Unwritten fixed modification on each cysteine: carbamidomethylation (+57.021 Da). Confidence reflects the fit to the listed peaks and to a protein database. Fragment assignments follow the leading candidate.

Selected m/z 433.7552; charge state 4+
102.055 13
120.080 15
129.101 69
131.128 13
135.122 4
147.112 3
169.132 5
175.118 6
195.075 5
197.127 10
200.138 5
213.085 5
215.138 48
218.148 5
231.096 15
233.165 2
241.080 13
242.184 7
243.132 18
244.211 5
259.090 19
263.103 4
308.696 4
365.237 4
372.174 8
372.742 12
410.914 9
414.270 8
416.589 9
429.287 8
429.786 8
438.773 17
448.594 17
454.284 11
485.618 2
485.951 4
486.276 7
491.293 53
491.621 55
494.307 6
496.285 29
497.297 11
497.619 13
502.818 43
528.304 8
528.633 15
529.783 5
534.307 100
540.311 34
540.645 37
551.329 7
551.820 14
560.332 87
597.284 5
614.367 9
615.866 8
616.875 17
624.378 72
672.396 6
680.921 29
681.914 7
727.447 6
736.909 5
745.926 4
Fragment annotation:
ion	m/z
y1	147.11
y6 2+	372.74
y7 2+	429.29
y8 2+	502.82
y9 2+	560.33
y10 2+	624.38
y10 3+	416.59
y11 2+	680.92
y11 3+	454.28
y12 3+	497.30
y13 3+	540.31
b2	243.13
b3	372.17
y1-H2O	129.10
y5-NH3	614.37
y6-NH3	727.45
y8-NH3 2+	494.31
y9-H2O 2+	551.33
y9-NH3 2+	551.82
y10-NH3 2+	615.87
a2	215.14
int EE-CO	231.10
int EE-H2O	241.08
int IK	242.18
int EE	259.09
int DF	263.10
imm. E	102.06
imm. F	120.08
y7 2+ iso1	429.79
y13 3+ iso1	540.65
Leading candidate: IEEIKDFLLTARRK [0.99]
Modifications: none
Chemical formula: C78H134N22O22
Monoisotopic mass: 1731.0043 Da
Precursor error: -7.3 ppm
Share of listed intensity explained: 58%
Backbone bonds with an ion: 9 of 13
Protein: Large ribosomal subunit protein eL38 (RPL38, P63173)
Protein positions: 5-18
Measured neutral mass: 1730.992 Da

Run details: Sample source (organism): Homo sapiens. Proteolysis was carried out with trypsin. The fragments were produced by HCD.